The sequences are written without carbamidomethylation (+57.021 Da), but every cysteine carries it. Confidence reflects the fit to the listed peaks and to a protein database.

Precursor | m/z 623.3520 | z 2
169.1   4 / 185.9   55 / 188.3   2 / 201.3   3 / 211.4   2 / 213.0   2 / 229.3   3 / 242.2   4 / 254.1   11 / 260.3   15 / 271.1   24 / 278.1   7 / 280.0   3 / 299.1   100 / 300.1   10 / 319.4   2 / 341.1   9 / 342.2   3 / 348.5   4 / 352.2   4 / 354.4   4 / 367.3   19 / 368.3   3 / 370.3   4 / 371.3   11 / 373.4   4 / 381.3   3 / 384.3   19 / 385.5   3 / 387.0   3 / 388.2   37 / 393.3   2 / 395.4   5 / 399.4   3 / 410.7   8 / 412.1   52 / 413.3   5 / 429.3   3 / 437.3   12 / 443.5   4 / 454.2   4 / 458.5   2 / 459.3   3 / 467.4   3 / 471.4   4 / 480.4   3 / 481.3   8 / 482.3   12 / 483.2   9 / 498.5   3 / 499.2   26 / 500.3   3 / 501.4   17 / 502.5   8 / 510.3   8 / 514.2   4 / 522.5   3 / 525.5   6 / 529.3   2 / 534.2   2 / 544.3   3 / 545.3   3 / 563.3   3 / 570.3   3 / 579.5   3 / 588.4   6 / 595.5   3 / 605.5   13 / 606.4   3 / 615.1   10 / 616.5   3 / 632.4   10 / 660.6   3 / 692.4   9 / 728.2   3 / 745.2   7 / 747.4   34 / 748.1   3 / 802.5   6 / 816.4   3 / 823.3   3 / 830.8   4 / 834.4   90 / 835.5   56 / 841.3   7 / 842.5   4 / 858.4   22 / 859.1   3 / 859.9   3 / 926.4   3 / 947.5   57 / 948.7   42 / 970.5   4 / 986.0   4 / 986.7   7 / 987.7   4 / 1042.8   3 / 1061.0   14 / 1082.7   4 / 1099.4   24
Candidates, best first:
1. ANIISDMLQIK | 99%
Mods: none; Molecular formula: C54H96N14O17S; Precursor mass error: +7.7 ppm; Share of listed intensity explained: 64%; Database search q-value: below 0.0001; Protein: ATP-dependent RNA helicase DbpA (dbpA, P21693); Observed mass: 1244.689 Da
Annotated peaks:
  260.3 y_2
  388.2 y_3
  501.4 y_4
  632.4 y_5
  747.4 y_6
  834.4 y_7
  947.5 y_8
  185.9 b_2
  299.1 b_3
  412.1 b_4
  499.2 b_5
  745.2 b_7
  858.4 b_8
  1099.4 b_10
  371.3 y_3-NH3
  816.4 y_7-H2O
  169.1 b_2-NH3
  481.3 b_5-H2O
  482.3 b_5-NH3
  841.3 b_8-NH3
  271.1 a_3
  384.3 a_4
  413.3 b_4 iso1
  500.3 b_5 iso1
  835.5 y_7 iso1
  842.5 b_8-NH3 iso1

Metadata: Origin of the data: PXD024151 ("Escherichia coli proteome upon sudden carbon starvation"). Organism: Escherichia coli. Cells lysed in urea/SDS with bead beating, reduced, alkylated, S-trap trypsin digestion, C18 desalting; nano reversed-phase C18 LC, 150 min gradient, LTQ Orbitrap Elite data-dependent top-20 CID. The sample: material: cells. The sample was digested using trypsin. Fragment spectra were generated by CID and measured on LTQ Orbitrap Elite. MS2 resolution: low (0.5 m/z tolerance).